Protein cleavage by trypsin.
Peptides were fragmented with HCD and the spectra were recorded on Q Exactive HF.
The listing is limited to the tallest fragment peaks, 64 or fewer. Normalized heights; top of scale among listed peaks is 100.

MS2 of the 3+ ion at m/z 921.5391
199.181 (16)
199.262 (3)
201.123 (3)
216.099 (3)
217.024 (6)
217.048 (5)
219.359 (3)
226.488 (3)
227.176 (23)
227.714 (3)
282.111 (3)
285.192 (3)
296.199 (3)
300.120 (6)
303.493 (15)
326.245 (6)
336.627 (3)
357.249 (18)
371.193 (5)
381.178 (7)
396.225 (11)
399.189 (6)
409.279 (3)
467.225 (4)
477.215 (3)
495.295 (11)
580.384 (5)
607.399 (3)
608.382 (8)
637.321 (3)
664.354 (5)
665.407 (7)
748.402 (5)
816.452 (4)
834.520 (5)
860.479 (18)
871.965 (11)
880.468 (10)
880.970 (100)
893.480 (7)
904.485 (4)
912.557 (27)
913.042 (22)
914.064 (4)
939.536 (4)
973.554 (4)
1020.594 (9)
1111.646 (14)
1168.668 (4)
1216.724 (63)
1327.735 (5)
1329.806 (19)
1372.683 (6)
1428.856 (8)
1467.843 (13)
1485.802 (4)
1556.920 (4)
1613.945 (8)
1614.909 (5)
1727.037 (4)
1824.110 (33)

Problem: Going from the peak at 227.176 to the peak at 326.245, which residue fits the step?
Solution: The residue mass of valine (V) is 99.068, which matches the gap of 99.069.

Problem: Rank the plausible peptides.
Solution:
* LIVTNPDSVPLGQVLPVWLNHLPLK [99%]

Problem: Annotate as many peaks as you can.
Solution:
ion	m/z
a2+	199.181
internal-VT	201.123
internal-TN	216.099
b2+	227.176
internal-PDS-H2O	282.111
internal-PDS	300.120
b3+	326.245
y3+	357.249
internal-PLGQ	396.225
internal-PDSV	399.189
b4-H2O+	409.279
internal-PLGQV	495.295
y5+	607.399
internal-PLGQVL	608.382
y11++	665.407
y7+	834.520
y16++	912.557
y8+	1020.594
y20++	1111.646
y21++	1168.668
y10+	1216.724
y11+	1329.806
y12+	1428.856
y13+	1556.920
y14+	1613.945
y15+	1727.037
y16+	1824.110

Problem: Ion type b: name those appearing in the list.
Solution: b2 and b3.

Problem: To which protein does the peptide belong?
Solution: FI03275p (CG32164-RA, B5RIL6), residues 1011 to 1035 (shared; other genes: 2).

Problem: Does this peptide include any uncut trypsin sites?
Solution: No missed cleavages.

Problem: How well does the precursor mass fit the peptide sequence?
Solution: The m/z calculates to 921.5371, so the error is +2.2 ppm.